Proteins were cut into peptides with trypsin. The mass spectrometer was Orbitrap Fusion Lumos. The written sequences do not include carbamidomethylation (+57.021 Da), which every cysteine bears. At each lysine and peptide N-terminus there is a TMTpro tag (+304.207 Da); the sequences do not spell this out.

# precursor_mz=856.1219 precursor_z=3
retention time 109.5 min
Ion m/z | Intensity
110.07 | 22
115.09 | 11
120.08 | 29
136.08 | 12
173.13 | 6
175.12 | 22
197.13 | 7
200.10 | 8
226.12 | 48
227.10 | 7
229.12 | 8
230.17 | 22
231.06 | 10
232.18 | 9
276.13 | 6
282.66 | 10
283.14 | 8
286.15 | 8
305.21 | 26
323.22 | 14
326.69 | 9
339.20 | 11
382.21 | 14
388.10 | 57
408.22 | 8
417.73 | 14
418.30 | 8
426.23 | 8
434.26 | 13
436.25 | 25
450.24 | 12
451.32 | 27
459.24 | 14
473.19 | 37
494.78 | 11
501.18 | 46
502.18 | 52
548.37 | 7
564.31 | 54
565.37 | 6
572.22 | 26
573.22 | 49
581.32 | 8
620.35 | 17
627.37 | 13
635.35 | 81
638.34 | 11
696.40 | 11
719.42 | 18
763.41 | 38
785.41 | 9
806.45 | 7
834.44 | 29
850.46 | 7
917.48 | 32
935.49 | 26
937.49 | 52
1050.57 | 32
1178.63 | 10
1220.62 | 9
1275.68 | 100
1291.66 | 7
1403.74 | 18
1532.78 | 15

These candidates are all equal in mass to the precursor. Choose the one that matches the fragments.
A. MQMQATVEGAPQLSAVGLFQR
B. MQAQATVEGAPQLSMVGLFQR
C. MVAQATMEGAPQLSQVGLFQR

MQAQATVEGAPQLSMVGLFQR, listed as B.

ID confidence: almost certain, 99%
Peak labels:
m/z 120.08: imm. F
m/z 175.12: y1
m/z 200.10: QA internal
m/z 226.12: PQ internal
m/z 229.12: VE internal
m/z 276.13: FQ internal
m/z 286.15: y2-17
m/z 305.21: whole tag
m/z 339.20: PQL internal
m/z 426.23: PQLS internal
m/z 436.25: b1
m/z 450.24: y3
m/z 564.31: b2
m/z 620.35: y5
m/z 635.35: b3
m/z 638.34: y11(2+)
m/z 719.42: y6
m/z 763.41: b4
m/z 806.45: a5
m/z 834.44: b5
m/z 850.46: y7
m/z 917.48: b6-18
m/z 935.49: b6
m/z 937.49: y8
m/z 1050.57: y9
m/z 1178.63: y10
m/z 1220.62: b9
m/z 1275.68: y11
m/z 1291.66: b10
m/z 1403.74: y13
m/z 1532.78: y14